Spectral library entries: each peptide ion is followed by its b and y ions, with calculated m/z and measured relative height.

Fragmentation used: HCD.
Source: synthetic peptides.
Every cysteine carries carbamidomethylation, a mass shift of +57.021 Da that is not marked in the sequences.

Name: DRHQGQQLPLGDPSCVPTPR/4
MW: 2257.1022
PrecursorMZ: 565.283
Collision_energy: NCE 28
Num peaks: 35
175.119 16 y1
235.640 181 y4++
272.135 10 b2
272.172 42 y2
285.174 16 y5++
354.181 21 b9+++
361.670 14 b6++
365.189 11 y6++
373.219 39 y3
409.194 13 b3
425.699 109 b7++
449.225 19 b12+++
457.232 125 y8++
470.272 999 y4
481.576 31 b13+++
482.241 177 b8++
510.587 34 b14+++
514.745 8 y9++
530.768 29 b9++
537.253 32 b4
569.341 126 y5
587.310 63 b10++
615.821 50 b11++
648.324 23 y12++
673.334 697 b12++
721.860 31 b13++
729.371 124 y6
765.376 83 b14++
816.403 32 y7
845.392 113 b15++
850.391 18 b7
894.926 20 b16++
913.456 18 y8
963.476 97 b8
1345.661 23 b12

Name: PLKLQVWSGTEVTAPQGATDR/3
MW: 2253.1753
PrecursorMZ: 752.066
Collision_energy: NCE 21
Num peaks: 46
175.119 16 y1
211.144 14 b2
290.146 6 y2
339.239 37 b3
372.685 317 y7++
391.194 20 y3
408.204 69 y8++
433.268 13 b7++
452.323 7 b4
458.728 32 y9++
462.231 10 y4
476.784 8 b8++
505.295 5 b9++
508.262 34 y10++
519.252 57 y5
555.819 18 b10++
572.783 7 y11++
580.382 28 b5
620.340 153 b11++
623.307 6 y12++
647.311 29 y6
669.874 201 b12++
679.450 90 b6
695.334 15 y14++
720.398 187 b13++
744.363 999 y7
755.917 324 b14++
788.374 33 y15++
804.443 8 b15++
815.401 217 y8
837.908 8 y16++
865.529 35 b7
868.473 18 b16++
916.448 300 y9
952.561 12 b8
1009.583 8 b9
1015.517 66 y10
1040.539 8 b20++
1110.631 12 b10
1144.559 22 y11
1239.673 25 b11
1302.628 6 y13
1338.742 32 b12
1389.661 6 y14
1439.789 18 b13
1510.826 53 b14

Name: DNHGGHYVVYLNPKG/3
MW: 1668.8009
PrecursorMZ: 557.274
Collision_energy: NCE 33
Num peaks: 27
204.134 196 y2
230.077 40 b2
301.187 824 y3
309.623 412 b6++
367.136 97 b3
391.154 999 b7++
415.230 214 y4
424.158 27 b4
440.688 786 b8++
481.179 74 b5
490.223 615 b9++
528.314 163 y5
571.754 297 b10++
595.322 21 y10++
618.238 700 b6
628.296 55 b11++
652.343 51 y12++
685.318 39 b12++
691.377 359 y6
720.873 31 y13++
781.301 175 b7
790.446 404 y7
880.370 99 b8
889.514 125 y8
979.438 92 b9
1052.578 24 y9
1142.501 41 b10

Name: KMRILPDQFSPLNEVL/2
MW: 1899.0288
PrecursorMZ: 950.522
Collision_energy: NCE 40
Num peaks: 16
132.102 127 y1
231.170 130 y2
416.244 462 b3
491.779 200 b8++
529.328 236 b4
565.313 105 b9++
608.829 138 b10++
642.412 642 b5
657.355 68 b11++
684.393 68 y6
739.465 103 b6
771.425 61 y7
854.492 999 b7
982.550 231 b8
1129.619 183 b9
1216.651 270 b10

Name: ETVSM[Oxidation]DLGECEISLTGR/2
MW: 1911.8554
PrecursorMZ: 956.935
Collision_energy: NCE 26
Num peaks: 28
175.119 48 y1
231.098 57 b2
232.140 249 y2
330.166 18 b3
333.188 365 y3
417.198 36 b4
446.272 158 y4
533.304 658 y5
564.233 16 b5
646.388 148 y6
679.260 89 b6
748.840 28 y13++
792.344 306 b7
792.356 306 y14++
841.890 73 y15++
849.366 41 b8
892.414 15 y16++
935.461 369 y8
978.408 59 b9
1064.504 164 y9
1121.526 999 y10
1138.439 14 b10
1234.610 211 y11
1267.482 37 b11
1349.637 255 y12
1380.566 34 b12
1496.672 65 y13
1583.704 77 y14

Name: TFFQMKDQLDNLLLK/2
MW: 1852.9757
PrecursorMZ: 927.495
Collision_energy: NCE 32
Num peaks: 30
147.113 576 y1
249.123 999 b2
260.197 574 y2
373.281 239 y3
396.192 270 b3
524.250 274 b4
600.408 242 y5
627.795 122 b10++
655.291 163 b5
665.874 120 y11++
684.816 409 b11++
715.435 164 y6
741.358 414 b12++
797.900 116 b13++
803.437 391 y13++
828.519 107 y7
854.442 79 b14++
876.971 123 y14++
898.413 173 b7
956.578 149 y8
1026.471 103 b8
1071.604 572 y9
1199.699 410 y10
1254.582 104 b10
1330.740 408 y11
1368.625 191 b11
1458.798 129 y12
1481.709 182 b12
1594.793 89 b13
1605.867 107 y13

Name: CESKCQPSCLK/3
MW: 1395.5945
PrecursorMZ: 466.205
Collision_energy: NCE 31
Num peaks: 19
147.113 149 y1
260.197 85 y2
290.081 174 b2
302.660 210 y5++
333.123 32 b5++
377.113 87 b3
397.152 25 b6++
420.228 120 y3
489.194 38 b8++
505.208 61 b4
507.260 308 y4
510.752 54 y8++
554.268 256 y9++
604.312 999 y5
618.789 37 y10++
665.238 114 b5
732.371 43 y6
793.297 33 b6
892.402 147 y7

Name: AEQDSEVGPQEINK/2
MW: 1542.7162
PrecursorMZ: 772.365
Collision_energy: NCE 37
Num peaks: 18
147.113 133 y1
201.087 441 b2
261.156 553 y2
329.146 142 b3
374.240 308 y3
444.173 111 b4
503.282 276 y4
531.205 60 b5
631.341 37 y5
660.247 42 b6
728.394 423 y6
759.316 15 b7
785.415 999 y7
884.484 372 y8
1013.526 78 y9
1100.558 170 y10
1215.585 130 y11
1343.644 15 y12

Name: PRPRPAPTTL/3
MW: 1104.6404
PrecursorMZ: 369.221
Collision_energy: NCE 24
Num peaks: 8
132.102 366 y1
233.150 89 y2
254.161 32 b2
334.197 9 y3
338.206 87 b6++
386.732 17 b7++
437.256 382 b8++
487.780 999 b9++

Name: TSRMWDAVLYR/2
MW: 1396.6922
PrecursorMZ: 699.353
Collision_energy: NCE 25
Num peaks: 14
175.119 241 y1
338.182 25 y2
345.188 69 b3
451.266 55 y3
605.313 36 y9++
621.372 999 y5
648.830 45 y10++
736.399 67 y6
777.335 919 b6
922.478 84 y7
947.440 119 b8
1053.519 119 y8
1060.524 130 b9
1223.588 155 b10

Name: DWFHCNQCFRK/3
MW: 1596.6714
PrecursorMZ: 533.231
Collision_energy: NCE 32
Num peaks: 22
147.113 59 y1
302.114 358 b2
303.214 73 y2
305.660 27 y4++
369.689 17 y5++
426.711 20 y6++
430.661 32 b6++
450.282 168 y3
494.690 15 b7++
506.726 184 y7++
575.256 887 y8++
586.241 26 b4
610.313 320 y4
648.790 999 y9++
738.372 93 y5
741.830 24 y10++
746.271 32 b5
852.414 160 y6
860.314 41 b6
988.373 17 b7
1012.445 425 y7
1149.504 9 y8

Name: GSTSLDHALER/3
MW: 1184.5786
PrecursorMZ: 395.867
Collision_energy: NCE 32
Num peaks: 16
145.061 200 b2
175.119 488 y1
244.645 9 y4++
304.162 187 y2
313.174 683 y5++
370.688 448 y6++
417.246 566 y3
427.230 270 y7++
470.746 556 y8++
488.283 999 y4
506.241 19 b10++
521.270 106 y9++
625.342 478 y5
740.369 444 y6
853.453 83 y7
940.485 25 y8